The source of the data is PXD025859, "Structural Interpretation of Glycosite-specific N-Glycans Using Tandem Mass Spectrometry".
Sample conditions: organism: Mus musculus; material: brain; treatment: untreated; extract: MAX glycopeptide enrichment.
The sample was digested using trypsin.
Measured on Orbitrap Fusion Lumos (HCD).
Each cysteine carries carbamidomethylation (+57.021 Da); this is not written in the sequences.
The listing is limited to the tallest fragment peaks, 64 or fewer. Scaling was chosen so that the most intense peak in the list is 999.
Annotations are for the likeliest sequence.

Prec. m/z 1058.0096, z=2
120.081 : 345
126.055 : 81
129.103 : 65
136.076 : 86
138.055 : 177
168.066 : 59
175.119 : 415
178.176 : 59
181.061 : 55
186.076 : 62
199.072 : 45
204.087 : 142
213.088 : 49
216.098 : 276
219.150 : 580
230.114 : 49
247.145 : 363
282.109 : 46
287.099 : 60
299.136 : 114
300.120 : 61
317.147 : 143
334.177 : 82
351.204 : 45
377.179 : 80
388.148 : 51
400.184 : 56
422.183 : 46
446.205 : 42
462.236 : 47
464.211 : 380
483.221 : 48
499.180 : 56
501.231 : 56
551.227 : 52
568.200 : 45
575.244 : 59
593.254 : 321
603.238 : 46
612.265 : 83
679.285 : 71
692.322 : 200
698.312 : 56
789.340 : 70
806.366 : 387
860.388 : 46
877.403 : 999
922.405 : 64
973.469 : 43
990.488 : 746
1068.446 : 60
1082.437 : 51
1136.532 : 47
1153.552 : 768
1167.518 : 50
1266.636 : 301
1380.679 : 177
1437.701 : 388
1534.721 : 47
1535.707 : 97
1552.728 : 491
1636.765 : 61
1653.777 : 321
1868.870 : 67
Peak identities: y1 = 175.119, y3 = 377.179, y4 = 464.211, y5 = 593.254, y6 = 692.322, y7 = 806.366, y8 = 877.403, y9 = 990.488, y10 = 1153.552, y11 = 1266.636, y12 = 1380.679, y13 = 1437.701, y14 = 1552.728, y15 = 1653.777, y17 = 1868.870, b2 = 247.145, b3 = 334.177, b4 = 462.236, y4-H2O = 446.205, y5-H2O = 575.244, y7-NH3 = 789.340, y9-NH3 = 973.469, y10-NH3 = 1136.532, y14-H2O = 1534.721, y14-NH3 = 1535.707, a2 = 219.150, int SQ = 216.098, int QT = 230.114, int N[Deamidated]GN = 287.099, int SQT-H2O = 299.136, int SQT = 317.147, int TN[Deamidated]GN = 388.148, int N[Deamidated]GNL = 400.184, imm. F = 120.081, imm. Y = 136.076
Proposed peptide: FVSQTN[Deamidated]GNLYIANVESSDR - confident
Matched intensity: 83%
Bonds covered: 16 of 18
Protein match: Contactin-1 (Cntn1, P12960)
Order not fixed by the main ion series: F1-V2, S17-D18